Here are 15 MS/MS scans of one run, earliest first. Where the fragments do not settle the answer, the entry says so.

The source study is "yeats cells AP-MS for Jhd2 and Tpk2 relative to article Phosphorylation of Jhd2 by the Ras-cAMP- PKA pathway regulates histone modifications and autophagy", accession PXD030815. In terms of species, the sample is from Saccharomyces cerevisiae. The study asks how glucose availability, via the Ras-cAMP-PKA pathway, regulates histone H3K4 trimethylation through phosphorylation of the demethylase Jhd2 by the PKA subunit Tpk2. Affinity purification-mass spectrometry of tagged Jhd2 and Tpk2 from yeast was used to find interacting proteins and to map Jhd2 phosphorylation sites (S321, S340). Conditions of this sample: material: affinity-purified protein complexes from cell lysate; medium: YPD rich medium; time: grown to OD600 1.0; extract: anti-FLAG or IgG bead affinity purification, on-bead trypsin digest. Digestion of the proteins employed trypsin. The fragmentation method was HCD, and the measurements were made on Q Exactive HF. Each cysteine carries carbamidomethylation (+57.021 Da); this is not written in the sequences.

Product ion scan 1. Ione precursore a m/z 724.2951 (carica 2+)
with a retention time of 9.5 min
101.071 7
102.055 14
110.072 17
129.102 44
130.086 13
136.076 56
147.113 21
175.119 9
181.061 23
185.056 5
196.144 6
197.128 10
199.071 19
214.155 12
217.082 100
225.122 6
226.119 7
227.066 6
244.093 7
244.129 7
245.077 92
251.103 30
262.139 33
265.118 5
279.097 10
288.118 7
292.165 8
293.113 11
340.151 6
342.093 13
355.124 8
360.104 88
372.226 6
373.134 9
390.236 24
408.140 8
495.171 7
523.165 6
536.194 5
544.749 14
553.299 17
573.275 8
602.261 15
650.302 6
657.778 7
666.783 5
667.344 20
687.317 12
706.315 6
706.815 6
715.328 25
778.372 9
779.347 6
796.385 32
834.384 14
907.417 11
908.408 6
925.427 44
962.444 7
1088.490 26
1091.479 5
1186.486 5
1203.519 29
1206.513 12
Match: DEDYEENYKDK
ID confidence: firm
Fragment assignments: immonium E (102.055); y1-H2O (129.102); y1-NH3 (130.086); immonium Y (136.076); y1 (147.113); a2 (217.082); b2-H2O (227.066); int EN (244.093); y2-H2O (244.129); b2 (245.077); int DY-CO (251.103); y2 (262.139); int YE-CO (265.118); int DY (279.097); int YK (292.165); int YE (293.113); b3-H2O (342.093); int EEN-H2O (355.124); b3 (360.104); y3-H2O (372.226); int EEN (373.134); y3 (390.236); int EDY (408.140); a4 (495.171); b4 (523.165); y8 2+ (544.749); y4 (553.299); y9 2+ (602.261); y10-H2O 2+ (657.778); y10 2+ (666.783); y5 (667.344); y6-H2O (778.372); y6 (796.385); y7-H2O (907.417); y7-NH3 (908.408); y7 (925.427); y8 (1088.490); y9-NH3 (1186.486); y9 (1203.519)

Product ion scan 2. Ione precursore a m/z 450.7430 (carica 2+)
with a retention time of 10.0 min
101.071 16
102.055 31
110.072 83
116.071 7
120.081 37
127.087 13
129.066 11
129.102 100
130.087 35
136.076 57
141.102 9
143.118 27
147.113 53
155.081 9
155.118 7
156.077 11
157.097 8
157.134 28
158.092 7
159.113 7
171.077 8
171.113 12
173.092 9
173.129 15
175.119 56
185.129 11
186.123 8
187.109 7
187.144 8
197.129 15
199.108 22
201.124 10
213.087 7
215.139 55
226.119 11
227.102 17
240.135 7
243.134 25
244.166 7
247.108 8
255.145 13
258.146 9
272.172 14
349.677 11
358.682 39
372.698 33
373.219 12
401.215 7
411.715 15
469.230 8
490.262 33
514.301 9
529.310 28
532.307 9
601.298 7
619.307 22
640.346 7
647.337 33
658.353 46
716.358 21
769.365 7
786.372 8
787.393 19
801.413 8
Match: LEEGVTPR
ID confidence: firm
Fragment assignments: immonium E (102.055); y1-NH3 (158.092); y1 (175.119); a2 (215.139); int GVT-H2O (240.135); b2 (243.134); y2-NH3 (255.145); int GVT (258.146); y2 (272.172); y3 (373.219); y5 (529.310); y6-H2O (640.346); y6 (658.353); y7 (787.393)

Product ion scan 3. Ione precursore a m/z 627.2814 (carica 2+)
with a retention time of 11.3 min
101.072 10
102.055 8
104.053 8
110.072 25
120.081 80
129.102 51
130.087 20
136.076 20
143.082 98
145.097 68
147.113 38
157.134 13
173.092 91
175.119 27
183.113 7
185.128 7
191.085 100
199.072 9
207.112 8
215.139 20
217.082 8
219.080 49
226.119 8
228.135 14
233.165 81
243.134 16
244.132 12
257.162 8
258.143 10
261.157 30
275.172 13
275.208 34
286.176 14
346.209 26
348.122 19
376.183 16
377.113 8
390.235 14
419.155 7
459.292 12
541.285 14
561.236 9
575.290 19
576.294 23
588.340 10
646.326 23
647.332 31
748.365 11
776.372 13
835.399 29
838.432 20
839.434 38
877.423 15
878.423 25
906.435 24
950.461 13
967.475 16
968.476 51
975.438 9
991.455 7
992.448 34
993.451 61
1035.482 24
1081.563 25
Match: SMEASCELAQK
ID confidence: firm
Fragment assignments: immonium Q (101.072); immonium E (102.055); immonium M (104.053); y1-H2O (129.102); y1-NH3 (130.087); y1 (147.113); a2 (191.085); b2 (219.080); y2-H2O (257.162); y2-NH3 (258.143); y2 (275.172); y3 (346.209); b3 (348.122); int SCE (377.113); b4 (419.155); y4 (459.292); y5 (588.340); y6 (748.365); y7 (835.399); y8 (906.435); y9 (1035.482)

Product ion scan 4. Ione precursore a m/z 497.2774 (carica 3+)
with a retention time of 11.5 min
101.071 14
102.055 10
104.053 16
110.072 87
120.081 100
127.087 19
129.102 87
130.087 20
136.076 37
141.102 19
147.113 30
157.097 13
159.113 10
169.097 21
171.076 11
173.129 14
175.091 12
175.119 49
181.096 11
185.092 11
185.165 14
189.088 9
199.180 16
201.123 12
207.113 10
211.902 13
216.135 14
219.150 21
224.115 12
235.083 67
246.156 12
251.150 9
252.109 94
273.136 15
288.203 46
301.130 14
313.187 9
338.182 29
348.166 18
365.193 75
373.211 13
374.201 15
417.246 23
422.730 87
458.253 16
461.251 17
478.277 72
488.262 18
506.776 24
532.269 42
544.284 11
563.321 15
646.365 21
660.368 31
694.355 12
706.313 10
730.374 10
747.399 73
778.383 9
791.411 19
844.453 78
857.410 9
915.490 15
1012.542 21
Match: NHILPAPSKDEIR
ID confidence: firm
Fragment assignments: immonium E (102.055); immonium H (110.072); int PA-CO (141.102); int PS-CO (157.097); int PA (169.097); y1 (175.119); int PS (185.092); int SK (216.135); a2 (224.115); b2-NH3 (235.083); int HI (251.150); b2 (252.109); y2 (288.203); int PSK (313.187); b3-NH3 (348.166); b3 (365.193); y6 2+ (374.201); y3 (417.246); y7 2+ (422.730); y8 2+ (458.253); b4-NH3 (461.251); b4 (478.277); y9 2+ (506.776); y4 (532.269); y10 2+ (563.321); b6 (646.365); y5 (660.368); y6-NH3 (730.374); y6 (747.399); y7 (844.453); y8 (915.490); y9 (1012.542)

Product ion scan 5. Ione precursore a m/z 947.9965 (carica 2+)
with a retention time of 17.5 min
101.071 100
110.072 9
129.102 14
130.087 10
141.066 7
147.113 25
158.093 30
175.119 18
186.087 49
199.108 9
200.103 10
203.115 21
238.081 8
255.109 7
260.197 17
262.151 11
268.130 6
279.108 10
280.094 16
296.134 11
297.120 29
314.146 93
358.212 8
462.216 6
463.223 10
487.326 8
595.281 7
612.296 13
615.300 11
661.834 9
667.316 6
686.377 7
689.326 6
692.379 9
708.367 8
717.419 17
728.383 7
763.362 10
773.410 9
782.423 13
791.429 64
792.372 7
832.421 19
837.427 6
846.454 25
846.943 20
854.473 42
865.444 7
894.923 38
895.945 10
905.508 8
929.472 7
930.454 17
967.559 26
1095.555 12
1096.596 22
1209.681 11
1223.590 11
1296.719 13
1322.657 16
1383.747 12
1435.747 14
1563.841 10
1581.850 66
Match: NAQPTSSLEIHTEQVIK
ID confidence: firm
Fragment assignments: immonium Q (101.071); immonium H (110.072); y1-H2O (129.102); y1-NH3 (130.087); y1 (147.113); a2 (158.093); b2 (186.087); int PT (199.108); int AQ (200.103); y2 (260.197); b3-H2O (296.134); b3-NH3 (297.120); b3 (314.146); y4 (487.326); int PTSSLE (615.300); y12 2+ (692.379); y6 (717.419); y14-H2O 2+ (782.423); y14 2+ (791.429); y15-H2O 2+ (846.454); y15-NH3 2+ (846.943); y7 (854.473); y8 (967.559); y9 (1096.596); y10 (1209.681); y11 (1296.719); y12 (1383.747); y14-H2O (1563.841); y14 (1581.850)

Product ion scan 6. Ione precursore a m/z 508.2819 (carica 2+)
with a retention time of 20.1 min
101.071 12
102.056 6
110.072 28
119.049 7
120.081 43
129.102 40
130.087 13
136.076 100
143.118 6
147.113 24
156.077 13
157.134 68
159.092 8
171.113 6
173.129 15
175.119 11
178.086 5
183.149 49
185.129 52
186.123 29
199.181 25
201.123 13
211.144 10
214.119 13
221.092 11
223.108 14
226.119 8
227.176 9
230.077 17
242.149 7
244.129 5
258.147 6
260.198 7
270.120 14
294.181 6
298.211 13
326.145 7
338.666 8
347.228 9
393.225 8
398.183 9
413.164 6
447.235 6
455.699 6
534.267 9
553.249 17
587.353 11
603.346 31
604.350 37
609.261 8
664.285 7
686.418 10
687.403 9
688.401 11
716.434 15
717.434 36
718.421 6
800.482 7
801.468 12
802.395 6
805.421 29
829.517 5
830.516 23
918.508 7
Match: PISALSGGWK
ID confidence: fair
Fragment assignments: y1-H2O (129.102); y1-NH3 (130.087); y1 (147.113); immonium W (159.092); a2 (183.149); b2 (211.144); y4 (447.235); y5 (534.267); y8 (805.421); y9 (918.508)

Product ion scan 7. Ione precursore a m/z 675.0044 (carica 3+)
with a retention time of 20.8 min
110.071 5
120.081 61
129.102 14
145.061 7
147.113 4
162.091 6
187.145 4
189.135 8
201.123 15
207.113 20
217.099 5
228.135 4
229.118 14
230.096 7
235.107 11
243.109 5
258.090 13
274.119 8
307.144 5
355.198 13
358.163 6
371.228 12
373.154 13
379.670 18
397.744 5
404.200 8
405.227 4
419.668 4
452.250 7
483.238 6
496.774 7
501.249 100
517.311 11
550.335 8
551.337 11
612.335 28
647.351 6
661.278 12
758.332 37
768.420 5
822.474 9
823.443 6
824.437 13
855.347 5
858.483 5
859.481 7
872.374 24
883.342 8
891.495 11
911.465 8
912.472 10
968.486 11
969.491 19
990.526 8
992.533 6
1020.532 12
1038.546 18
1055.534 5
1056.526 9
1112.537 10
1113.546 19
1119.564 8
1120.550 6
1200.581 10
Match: KLEPSGPIST[+27.9949]INPCPPCK
ID confidence: fair
Could also be: KLEPSGPIS[+27.9949]TINPCPPCK (speculative)
Fragment assignments under the best match: y1-H2O (129.102); int SG (145.061); y1 (147.113); int IS (201.123); int IN (228.135); int PC-CO (230.096); int PC (258.090); y2 (307.144); b7 2+ (355.198); b3 (371.228); y6 2+ (379.670); y3 (404.200); int PSGPI (452.250); y4-H2O (483.238); y4 (501.249); b6 (612.335); y5 (661.278); y6 (758.332); b8 (822.474); y7-NH3 (855.347); y7 (872.374); b9-H2O (891.495); b10-H2O (1020.532); b10 (1038.546)

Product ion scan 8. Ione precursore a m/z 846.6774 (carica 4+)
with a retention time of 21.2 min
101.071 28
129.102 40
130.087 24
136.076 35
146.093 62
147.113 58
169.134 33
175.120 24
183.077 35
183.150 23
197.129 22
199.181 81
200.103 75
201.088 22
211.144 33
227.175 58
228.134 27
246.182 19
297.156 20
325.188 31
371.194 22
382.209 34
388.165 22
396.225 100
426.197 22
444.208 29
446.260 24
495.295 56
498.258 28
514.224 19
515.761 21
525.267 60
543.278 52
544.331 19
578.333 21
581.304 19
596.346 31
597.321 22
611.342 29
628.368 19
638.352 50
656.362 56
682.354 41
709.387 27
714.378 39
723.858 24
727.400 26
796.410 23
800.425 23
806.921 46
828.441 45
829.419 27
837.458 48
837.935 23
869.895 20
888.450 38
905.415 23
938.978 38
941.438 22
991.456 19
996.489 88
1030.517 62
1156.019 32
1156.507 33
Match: AQPVGQTIQQQNVN[+0.9840]TYGQGVLQPHHDLQQR
ID confidence: good
Fragment assignments: immonium Q (101.071); immonium Y (136.076); y1 (175.120); b2-NH3 (183.077); b2 (200.103); b3 (297.156); int QPV (325.188); int QPVG (382.209); b4 (396.225); y8 2+ (515.761); b6 (581.304); int PVGQTI (596.346); b7 (682.354); y12 2+ (714.378); y6 (796.410); y14 2+ (806.921); y15 2+ (888.450); y16 2+ (938.978); y17 2+ (996.489); y8 (1030.517)

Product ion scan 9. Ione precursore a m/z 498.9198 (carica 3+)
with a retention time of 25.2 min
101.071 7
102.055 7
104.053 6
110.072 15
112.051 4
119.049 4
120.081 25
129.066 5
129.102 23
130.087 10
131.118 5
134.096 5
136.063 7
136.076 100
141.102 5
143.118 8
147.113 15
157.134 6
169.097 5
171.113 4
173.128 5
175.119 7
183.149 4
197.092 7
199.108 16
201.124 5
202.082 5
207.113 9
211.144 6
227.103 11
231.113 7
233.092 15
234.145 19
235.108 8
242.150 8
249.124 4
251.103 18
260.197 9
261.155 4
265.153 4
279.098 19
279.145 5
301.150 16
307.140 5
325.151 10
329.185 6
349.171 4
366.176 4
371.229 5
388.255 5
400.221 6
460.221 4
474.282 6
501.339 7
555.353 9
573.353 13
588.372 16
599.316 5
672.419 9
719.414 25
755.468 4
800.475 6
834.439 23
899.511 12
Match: PEQGIELEHIDSK
ID confidence: fair
Fragment assignments: immonium Q (101.071); immonium E (102.055); immonium H (110.072); y1-H2O (129.102); y1-NH3 (130.087); y1 (147.113); a2 (199.108); b2 (227.103); y2 (234.145); y3 (349.171); y5 (599.316)

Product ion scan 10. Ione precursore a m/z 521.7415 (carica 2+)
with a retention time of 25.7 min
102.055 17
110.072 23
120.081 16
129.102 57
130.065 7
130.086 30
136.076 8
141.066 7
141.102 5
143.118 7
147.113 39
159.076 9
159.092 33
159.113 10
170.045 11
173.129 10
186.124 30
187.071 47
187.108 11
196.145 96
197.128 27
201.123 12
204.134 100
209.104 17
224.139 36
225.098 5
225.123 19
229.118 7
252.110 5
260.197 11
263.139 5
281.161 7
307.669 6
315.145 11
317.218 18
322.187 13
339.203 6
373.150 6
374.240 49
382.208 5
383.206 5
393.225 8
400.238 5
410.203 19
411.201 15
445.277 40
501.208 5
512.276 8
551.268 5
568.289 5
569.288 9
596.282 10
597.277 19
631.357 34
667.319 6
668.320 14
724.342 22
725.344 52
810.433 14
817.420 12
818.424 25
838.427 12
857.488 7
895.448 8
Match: no reliable match

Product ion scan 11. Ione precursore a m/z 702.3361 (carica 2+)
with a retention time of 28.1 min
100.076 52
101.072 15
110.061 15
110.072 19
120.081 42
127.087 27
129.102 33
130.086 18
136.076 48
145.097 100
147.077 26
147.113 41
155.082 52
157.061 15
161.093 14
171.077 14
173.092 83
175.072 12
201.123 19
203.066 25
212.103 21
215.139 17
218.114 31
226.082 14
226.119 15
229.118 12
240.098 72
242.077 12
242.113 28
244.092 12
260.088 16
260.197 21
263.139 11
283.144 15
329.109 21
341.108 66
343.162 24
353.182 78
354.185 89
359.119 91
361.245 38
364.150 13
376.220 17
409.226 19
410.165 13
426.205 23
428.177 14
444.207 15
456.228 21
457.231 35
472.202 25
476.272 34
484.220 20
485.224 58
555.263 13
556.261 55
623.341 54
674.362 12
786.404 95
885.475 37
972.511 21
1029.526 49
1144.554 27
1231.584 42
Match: ATSDGSVYFDTLK
ID confidence: firm
Fragment assignments: immonium F (120.081); y1-H2O (129.102); y1-NH3 (130.086); immonium Y (136.076); a2 (145.097); y1 (147.113); b2-H2O (155.082); b2 (173.092); int SDG-H2O (242.077); b3-H2O (242.113); int SDG (260.088); y2 (260.197); y3 (361.245); int FDT (364.150); y4 (476.272); y5 (623.341); y6 (786.404); y7 (885.475); y8 (972.511); y9 (1029.526); y10 (1144.554); y11 (1231.584)

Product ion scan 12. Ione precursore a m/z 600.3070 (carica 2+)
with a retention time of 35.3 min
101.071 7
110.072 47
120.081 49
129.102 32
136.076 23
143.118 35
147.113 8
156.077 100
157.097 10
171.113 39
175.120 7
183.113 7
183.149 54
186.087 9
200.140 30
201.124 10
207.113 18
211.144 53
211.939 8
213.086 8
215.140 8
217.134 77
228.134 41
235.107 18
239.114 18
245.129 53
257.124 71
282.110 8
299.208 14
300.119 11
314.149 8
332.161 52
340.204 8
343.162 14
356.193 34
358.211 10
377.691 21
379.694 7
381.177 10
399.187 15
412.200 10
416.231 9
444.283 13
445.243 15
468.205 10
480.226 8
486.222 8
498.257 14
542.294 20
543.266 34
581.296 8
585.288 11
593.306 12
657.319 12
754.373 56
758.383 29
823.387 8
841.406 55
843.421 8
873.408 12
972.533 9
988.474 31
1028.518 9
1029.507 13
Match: unassigned

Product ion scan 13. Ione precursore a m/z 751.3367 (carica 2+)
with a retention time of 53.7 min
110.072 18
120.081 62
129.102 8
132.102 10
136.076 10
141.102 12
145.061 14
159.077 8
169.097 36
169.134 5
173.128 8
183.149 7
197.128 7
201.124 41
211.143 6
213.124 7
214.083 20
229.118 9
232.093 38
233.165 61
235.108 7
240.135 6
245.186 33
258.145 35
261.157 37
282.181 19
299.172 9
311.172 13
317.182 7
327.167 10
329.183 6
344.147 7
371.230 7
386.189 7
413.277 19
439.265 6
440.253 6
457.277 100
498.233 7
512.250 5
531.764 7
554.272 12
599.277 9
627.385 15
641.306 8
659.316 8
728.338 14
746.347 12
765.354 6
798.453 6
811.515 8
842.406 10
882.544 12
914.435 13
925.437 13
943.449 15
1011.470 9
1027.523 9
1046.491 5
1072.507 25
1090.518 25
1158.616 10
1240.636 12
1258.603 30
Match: none found

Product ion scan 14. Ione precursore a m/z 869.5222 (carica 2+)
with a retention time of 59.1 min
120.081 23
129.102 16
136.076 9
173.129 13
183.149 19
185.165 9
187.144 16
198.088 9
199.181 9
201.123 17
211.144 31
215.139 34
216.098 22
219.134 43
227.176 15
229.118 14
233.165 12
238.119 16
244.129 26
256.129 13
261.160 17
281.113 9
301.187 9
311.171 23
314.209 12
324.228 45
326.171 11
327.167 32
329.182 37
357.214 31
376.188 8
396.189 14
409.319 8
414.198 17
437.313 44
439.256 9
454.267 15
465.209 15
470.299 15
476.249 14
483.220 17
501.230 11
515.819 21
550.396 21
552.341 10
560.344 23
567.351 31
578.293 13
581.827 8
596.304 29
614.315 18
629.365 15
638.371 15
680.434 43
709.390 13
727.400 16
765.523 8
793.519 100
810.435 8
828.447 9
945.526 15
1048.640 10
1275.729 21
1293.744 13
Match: KDPIILIPSAASSILTV
ID confidence: firm
Fragment assignments: y2-H2O (201.123); y2 (219.134); int PSA-H2O (238.119); b2 (244.129); int PSA (256.129); y3-H2O (314.209); int PII (324.228); int DPI (326.171); int PSAA (327.167); int PSAAS (414.198); int PIIL (437.313); int DPII (439.256); b4 (454.267); int PSAASS (501.230); b10-H2O 2+ (515.819); int PIILI (550.396); b11 2+ (560.344); b5 (567.351); b13-H2O 2+ (638.371); b6 (680.434); a7 (765.523); b7 (793.519); y10 (945.526); b10 (1048.640); b13-H2O (1275.729); b13 (1293.744)

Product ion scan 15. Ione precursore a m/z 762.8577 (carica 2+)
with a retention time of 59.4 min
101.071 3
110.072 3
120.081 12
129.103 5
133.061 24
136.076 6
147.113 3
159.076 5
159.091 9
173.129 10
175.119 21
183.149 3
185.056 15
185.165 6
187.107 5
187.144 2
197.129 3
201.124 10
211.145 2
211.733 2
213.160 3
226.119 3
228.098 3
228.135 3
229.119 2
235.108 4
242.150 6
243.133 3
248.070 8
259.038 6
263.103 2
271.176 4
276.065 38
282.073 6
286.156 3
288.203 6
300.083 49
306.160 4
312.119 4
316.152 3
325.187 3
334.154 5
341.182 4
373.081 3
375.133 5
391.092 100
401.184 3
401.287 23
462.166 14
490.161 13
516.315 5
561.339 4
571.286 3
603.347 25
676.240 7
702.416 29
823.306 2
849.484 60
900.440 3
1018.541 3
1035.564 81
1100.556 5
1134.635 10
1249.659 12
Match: DCDVWFVSDILR
ID confidence: firm
Fragment assignments: immonium F (120.081); immonium W (159.091); y1 (175.119); int VS (187.107); int DI-CO (201.124); int DI (229.119); a2 (248.070); y2-NH3 (271.176); b2 (276.065); int VW (286.156); y2 (288.203); int WF-CO (306.160); int SDI (316.152); int WF (334.154); b3-H2O (373.081); int CDV (375.133); b3 (391.092); int DVW (401.184); y3 (401.287); a4 (462.166); b4 (490.161); y4 (516.315); y5 (603.347); b5 (676.240); y6 (702.416); b6 (823.306); y7 (849.484); y8-NH3 (1018.541); y8 (1035.564); y9 (1134.635); y10 (1249.659)